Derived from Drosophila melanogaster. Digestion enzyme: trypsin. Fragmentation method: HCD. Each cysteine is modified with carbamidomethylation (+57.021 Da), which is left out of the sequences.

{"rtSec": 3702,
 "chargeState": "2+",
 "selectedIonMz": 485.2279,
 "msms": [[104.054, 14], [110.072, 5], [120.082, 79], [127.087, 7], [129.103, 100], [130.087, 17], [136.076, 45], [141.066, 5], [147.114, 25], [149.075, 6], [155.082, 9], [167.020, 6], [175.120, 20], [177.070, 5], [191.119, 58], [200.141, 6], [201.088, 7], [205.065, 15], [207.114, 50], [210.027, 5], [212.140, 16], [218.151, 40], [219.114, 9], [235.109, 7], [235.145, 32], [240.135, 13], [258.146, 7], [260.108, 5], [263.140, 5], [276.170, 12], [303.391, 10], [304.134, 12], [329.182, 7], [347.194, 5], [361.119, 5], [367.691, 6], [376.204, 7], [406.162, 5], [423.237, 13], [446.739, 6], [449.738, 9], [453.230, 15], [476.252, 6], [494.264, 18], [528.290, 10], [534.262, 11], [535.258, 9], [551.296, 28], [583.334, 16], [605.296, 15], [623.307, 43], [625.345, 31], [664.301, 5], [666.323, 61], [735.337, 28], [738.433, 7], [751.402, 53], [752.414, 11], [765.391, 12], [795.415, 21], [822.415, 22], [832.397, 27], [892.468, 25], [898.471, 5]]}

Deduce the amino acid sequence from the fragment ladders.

With a charge of 2+, the precursor at m/z 485.2279 amounts to 968.441 Da as a neutral molecule.

y ions: C-terminus first, starting mass water plus a proton (19.018):
y1 175.120: +156.102 = R
y2 276.170: +101.050 = T
y3 423.237: +147.067 = F
y4 551.296: +128.059 = Q
y5 666.323: +115.027 = D
y6 765.391: +99.068 = V
y7 822.415: +57.024 = G
From: last y ion; to: whole peptide (MH+); difference: 147.03 = M(+15.99)

b ladder, starting at 1.007 for a proton, read from the N-terminus:
b2 205.065: +204.058 = possibly G + M(+15.99)
b3 304.134: +99.069 = V

The matched peptide is M(ox)GVDQFTR, calculated mass 968.439 Da.

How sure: 0.99
Matched peaks:
m/z 104.054: imm. M
m/z 120.082: imm. F
m/z 141.066: b2-CH4SO
m/z 175.120: y1
m/z 177.070: a2
m/z 205.065: b2
m/z 240.135: b3-CH4SO
m/z 276.170: y2
m/z 304.134: b3
m/z 423.237: y3
m/z 453.230: precursor-CH4SO^2
m/z 551.296: y4
m/z 666.323: y5
m/z 765.391: y6
m/z 822.415: y7
Apparently also in the isolation window: AFKEFEAK (2+), giving y1 147.114, y2 218.151, b2 219.114, y3 347.194, b4 476.252, y4 494.264, y5 623.307, y6 751.402, y7 898.471